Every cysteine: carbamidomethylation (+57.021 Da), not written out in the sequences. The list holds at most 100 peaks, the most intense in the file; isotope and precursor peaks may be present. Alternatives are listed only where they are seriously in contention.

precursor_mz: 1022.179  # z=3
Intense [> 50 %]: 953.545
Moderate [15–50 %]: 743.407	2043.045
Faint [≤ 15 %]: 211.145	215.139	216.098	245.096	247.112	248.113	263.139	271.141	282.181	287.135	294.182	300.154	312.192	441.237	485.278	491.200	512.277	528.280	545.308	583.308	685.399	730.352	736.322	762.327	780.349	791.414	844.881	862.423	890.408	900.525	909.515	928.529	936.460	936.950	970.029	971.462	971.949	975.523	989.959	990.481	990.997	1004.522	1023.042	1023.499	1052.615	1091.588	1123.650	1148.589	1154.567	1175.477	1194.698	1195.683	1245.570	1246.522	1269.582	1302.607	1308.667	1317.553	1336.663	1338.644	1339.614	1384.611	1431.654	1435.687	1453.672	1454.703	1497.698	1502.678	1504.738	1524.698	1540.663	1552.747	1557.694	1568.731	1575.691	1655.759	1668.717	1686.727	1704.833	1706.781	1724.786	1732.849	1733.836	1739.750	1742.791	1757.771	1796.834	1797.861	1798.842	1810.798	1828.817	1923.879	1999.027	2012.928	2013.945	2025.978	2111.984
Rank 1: LAPITEAAAHTDFDDSSQAAVPLPTPATTR
Assignment confidence: fairly confident
Chemical formula: C133H210N36O47
Species: Streptomyces rimosus
Order not shown by the fragments: L1-P3, I4-H10, T11-D14, P22-L23, P24-T25, P26-R30
Peak identities: internal-PI (211.145) | internal-IT (215.139) | internal-SQ (216.098) | internal-QAA (271.141) | b3 (282.181) | internal-SQA (287.135) | internal-PIT-H2O (294.182) | internal-PIT (312.192) | internal-PITE (441.237) | internal-PITEA (512.277) | y5-NH3 (528.280) | y5 (545.308) | internal-PITEAA (583.308) | y7 (743.407) | y9 (953.545) | b19²⁺ (971.462) | b10 (975.523) | y10 (1052.615) | y11 (1123.650) | y12 (1194.698) | b14-H2O (1435.687) | b14 (1453.672) | b15 (1568.731) | b16 (1655.759) | b17-H2O (1724.786) | b17 (1742.791) | b19-H2O (1923.879) | b20 (2012.928) | b20 iso1 (2013.945) | b21 (2111.984)

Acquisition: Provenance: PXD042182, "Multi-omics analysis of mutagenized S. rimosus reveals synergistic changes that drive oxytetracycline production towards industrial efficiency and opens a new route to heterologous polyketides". The sample was obtained from Streptomyces rimosus subsp. rimosus. Conditions of this sample: material: cells. Enzyme: trypsin. Acquired on Q Exactive HF. Fragments with a clear isotope pattern were recalculated as singly charged ions.